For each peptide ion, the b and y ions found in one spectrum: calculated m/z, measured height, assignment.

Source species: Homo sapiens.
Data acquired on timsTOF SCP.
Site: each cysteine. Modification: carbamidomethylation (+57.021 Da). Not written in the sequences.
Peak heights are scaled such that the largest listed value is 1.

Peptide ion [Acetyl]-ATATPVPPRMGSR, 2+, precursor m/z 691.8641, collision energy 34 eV
215.103|0.72 b2; 286.140|0.60 b3; 319.172|0.80 y3; 387.187|0.28 b4; 450.213|0.48 y4
484.240|1.00 b5; 583.309|0.53 b6; 680.361|0.18 b7; 703.367|0.48 y6; 800.420|0.60 y7
996.541|0.19 y9

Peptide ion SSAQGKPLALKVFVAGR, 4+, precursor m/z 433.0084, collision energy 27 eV
303.178|0.96 y3; 402.246|0.15 y4; 541.322|0.70 b11^2+; 549.314|1.00 y5; 648.383|0.76 y6
664.390|0.11 b13^2+; 776.478|0.47 y7; 889.562|0.39 y8; 960.599|0.66 y9

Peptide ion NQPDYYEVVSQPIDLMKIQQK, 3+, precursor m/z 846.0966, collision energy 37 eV
243.109|0.57 b2; 403.230|0.68 y3; 502.284|0.92 y8^2+; 516.314|0.64 y4; 558.826|0.94 y9^2+
607.352|1.00 y10^2+; 618.252|0.33 b5; 644.409|0.11 y5; 671.382|0.36 y11^2+; 714.898|0.62 y12^2+
764.432|0.92 y13^2+; 775.449|0.30 y6; 781.315|0.51 b6; 813.966|0.73 y14^2+; 878.487|0.53 y15^2+
888.534|0.55 y7; 1003.560|0.44 y8; 1009.426|0.44 b8; 1041.551|0.28 y17^2+; 1147.590|0.52 y19^2+

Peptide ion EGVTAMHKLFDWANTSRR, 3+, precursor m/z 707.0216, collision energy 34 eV
418.252|0.60 y3; 445.733|1.00 y7^2+; 458.225|0.27 b5; 503.247|0.54 y8^2+; 576.781|0.44 y9^2+
633.323|0.43 y10^2+; 633.343|0.52 y5; 704.380|0.32 y6; 708.342|0.32 b12^2+; 765.900|0.61 y12^2+
831.420|0.26 y13^2+; 866.939|0.15 y14^2+; 917.462|0.37 y15^2+; 1152.554|0.16 y9

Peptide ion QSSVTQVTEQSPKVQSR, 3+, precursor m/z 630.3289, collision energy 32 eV
262.151|0.50 y2; 303.130|0.53 b3; 309.190|1.00 y5^2+; 357.716|0.36 y6^2+; 390.210|0.38 y3
465.262|0.34 y8^2+; 489.278|0.22 y4; 580.307|0.32 y10^2+; 629.841|0.51 y11^2+; 693.870|0.32 y12^2+
714.426|0.59 y6; 730.373|0.29 b7; 744.394|0.28 y13^2+; 793.928|0.41 y14^2+; 801.458|0.30 y7
837.444|0.24 y15^2+; 857.934|0.63 b16^2+; 929.516|0.21 y8; 1088.522|0.29 b10; 1258.675|0.42 y11

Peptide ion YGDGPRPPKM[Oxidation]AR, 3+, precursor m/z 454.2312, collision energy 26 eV
221.092|0.80 b2; 513.287|1.00 y9^2+; 558.269|0.66 b10^2+; 570.801|0.79 y10^2+; 599.311|0.64 y11^2+